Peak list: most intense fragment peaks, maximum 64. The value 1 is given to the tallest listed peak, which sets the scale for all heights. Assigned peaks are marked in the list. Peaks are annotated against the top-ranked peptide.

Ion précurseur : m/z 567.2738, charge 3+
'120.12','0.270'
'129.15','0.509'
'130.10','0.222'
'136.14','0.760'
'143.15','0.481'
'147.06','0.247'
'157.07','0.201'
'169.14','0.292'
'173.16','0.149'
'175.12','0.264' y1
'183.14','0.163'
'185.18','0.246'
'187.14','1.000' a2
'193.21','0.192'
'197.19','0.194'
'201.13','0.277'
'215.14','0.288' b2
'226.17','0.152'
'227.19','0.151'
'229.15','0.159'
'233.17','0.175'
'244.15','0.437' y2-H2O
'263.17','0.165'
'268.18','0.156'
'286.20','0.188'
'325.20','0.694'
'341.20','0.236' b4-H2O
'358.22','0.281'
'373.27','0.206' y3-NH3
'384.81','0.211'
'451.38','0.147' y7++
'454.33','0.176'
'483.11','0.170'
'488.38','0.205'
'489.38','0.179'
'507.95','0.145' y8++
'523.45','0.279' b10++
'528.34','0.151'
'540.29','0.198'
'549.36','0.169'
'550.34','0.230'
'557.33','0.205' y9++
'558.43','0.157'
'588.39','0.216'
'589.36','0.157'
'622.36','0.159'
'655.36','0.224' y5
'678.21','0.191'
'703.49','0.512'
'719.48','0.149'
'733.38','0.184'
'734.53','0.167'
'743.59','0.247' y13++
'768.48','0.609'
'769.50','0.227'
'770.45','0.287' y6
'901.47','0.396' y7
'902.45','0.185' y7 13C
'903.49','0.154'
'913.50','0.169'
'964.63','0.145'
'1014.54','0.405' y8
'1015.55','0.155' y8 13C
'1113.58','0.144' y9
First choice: DVSGVEVLMDQHQSR [99%]
PTMs: none
Elemental formula: C69H114N22O26S
Monoisotopic mass: 1698.7995 Da
Mass error: +0.0 ppm
Intensity explained: 32%
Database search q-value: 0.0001
Order taken from the database: D1-V2, S3-E6, Q11-S14

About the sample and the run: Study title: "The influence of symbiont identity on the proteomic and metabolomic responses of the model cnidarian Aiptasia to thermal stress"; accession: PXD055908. The material is from Exaiptasia diaphana. Sample details: material: host tissue fraction (symbionts removed). Proteins were cut into peptides with trypsin. Peptides were fragmented with HCD and the spectra were recorded on Orbitrap Fusion Lumos. Fragment tolerance: 0.5 m/z.